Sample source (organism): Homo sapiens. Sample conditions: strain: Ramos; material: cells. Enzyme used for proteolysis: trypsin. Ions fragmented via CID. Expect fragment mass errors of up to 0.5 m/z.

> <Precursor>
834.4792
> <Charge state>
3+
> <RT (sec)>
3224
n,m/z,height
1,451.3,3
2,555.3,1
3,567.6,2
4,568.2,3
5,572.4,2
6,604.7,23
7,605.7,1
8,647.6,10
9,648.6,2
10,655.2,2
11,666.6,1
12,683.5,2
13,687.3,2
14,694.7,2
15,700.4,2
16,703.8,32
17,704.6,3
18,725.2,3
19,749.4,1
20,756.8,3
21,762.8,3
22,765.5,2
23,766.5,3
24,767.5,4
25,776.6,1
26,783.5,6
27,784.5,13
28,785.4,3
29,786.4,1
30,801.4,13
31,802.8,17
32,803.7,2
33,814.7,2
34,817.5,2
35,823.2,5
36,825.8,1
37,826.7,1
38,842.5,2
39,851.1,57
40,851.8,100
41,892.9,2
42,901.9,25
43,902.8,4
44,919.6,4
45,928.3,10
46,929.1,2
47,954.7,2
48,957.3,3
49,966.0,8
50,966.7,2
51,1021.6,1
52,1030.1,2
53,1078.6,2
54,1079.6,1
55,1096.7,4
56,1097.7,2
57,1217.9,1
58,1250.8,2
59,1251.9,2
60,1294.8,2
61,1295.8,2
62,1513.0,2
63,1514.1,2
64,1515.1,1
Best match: SEINQQTPPTPTPRPPLPVK(tmtpro) (0.99)
Formula: C106[13C]7H186N28[15N]2O33
Monoisotopic mass: 2500.3974 Da
Mass error: +7.3 ppm
Intensity explained: 59%
Bonds covered: 12 of 19
Protein match: Phosphatidylinositol 3,4,5-trisphosphate 5-phosphatase 1 (INPP5D, Q92835)
Residues: 1127-1146
Protein's organism: Homo sapiens
Stretches of unproven order: S1-E2, I3-Q5, P9-T10, P13-R14, P16-L17, P18-V19
What each peak is: 451.3 -> y1; 604.7 -> y8++; 647.6 -> y3; 648.6 -> y3 isotope; 655.2 -> y9++; 694.7 -> y10-H2O++; 700.4 -> b6; 703.8 -> y10++; 762.8 -> y18+++; 765.5 -> b14-H2O++; 783.5 -> b7-H2O; 784.5 -> b7-NH3; 785.4 -> b7-NH3 isotope; 801.4 -> b7; 802.8 -> y12++; 823.2 -> b15++; 851.1 -> y13++; 901.9 -> y14++; 928.3 -> b17++; 954.7 -> y6; 966.0 -> y15++; 1078.6 -> b10-H2O; 1079.6 -> b10-H2O isotope; 1096.7 -> b10; 1097.7 -> b10 isotope